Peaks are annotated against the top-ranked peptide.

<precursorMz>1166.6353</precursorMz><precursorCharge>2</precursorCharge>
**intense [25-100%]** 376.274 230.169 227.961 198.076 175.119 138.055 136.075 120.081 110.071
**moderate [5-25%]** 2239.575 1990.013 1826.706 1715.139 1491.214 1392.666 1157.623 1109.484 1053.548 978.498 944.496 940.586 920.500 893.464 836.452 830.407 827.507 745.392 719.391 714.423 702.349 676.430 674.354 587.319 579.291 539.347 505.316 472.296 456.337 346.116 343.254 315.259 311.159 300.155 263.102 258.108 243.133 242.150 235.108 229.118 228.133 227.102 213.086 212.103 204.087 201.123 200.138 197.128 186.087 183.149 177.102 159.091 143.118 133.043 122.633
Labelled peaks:
* 175.12 = y1
* 676.43 = y4
* 920.50 = y6
* 1990.01 = y15
* 343.25 = b1
* 456.34 = b2
* 714.42 = b4
* 827.51 = b5
* 940.59 = b6
* 315.26 = a1
* 1157.62 = p-H2O²⁺
* 230.17 = cleaved tag
Peptide candidates:
- (tmt)-ILEELIEEVDEDK(tmt)SGR (0.99)
Molecular formula: C95[13C]8H172N22[15N]2O36
Share of listed intensity explained: 25%
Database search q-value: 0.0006
Source protein: Troponin C, isoform 3 (TpnC73F, P47949)
Residues: 51-66
Protein's organism: Drosophila melanogaster
Precursor neutral mass: 2331.256 Da

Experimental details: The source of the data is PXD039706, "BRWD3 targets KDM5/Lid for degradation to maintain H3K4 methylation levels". In terms of species, the sample is from Drosophila melanogaster. For digestion, trypsin was used. Instrument: Orbitrap Fusion; fragmentation: HCD.